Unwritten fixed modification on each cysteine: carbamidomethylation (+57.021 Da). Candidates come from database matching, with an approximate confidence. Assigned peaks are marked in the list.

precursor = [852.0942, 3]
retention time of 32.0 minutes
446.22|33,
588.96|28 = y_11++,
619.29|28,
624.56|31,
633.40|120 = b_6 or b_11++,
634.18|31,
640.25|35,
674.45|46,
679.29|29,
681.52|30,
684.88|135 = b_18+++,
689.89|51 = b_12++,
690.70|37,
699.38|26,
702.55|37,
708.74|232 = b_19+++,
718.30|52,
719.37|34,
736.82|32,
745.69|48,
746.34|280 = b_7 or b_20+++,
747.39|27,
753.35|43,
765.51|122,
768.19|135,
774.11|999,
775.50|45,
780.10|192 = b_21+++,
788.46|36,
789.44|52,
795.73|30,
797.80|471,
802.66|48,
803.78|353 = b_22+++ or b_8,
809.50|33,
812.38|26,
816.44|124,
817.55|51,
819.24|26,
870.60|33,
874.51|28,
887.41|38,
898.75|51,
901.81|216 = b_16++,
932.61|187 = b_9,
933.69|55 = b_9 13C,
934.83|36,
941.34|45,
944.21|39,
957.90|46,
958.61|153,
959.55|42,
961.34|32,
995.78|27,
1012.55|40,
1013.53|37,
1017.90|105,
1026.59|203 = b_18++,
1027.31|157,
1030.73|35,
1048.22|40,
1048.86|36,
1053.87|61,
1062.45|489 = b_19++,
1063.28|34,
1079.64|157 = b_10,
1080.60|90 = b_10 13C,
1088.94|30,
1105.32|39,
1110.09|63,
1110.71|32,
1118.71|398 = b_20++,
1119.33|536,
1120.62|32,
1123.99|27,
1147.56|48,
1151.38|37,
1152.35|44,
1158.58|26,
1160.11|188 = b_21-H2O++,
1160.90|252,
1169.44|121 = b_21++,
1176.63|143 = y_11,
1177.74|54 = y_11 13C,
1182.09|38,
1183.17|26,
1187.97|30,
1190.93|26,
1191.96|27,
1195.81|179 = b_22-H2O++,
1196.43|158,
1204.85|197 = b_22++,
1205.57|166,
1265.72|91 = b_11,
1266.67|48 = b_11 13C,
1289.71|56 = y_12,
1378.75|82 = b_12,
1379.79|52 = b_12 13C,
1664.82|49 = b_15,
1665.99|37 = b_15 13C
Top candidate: RGFGSQLGEFWLGNDHIHALTAQ (near certain, 99%)
Modifications: none | Elemental formula: C115H168N34O33 | Error: +3.7 ppm | Share of listed intensity explained: 45% | Bond coverage: 11 of 22

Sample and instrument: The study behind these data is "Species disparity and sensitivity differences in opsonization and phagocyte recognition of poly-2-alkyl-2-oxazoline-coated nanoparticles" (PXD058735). The sample was digested using trypsin. Instrument: LTQ Orbitrap (fragmentation by CID). The fragment scans are low resolution (about ±0.5 m/z).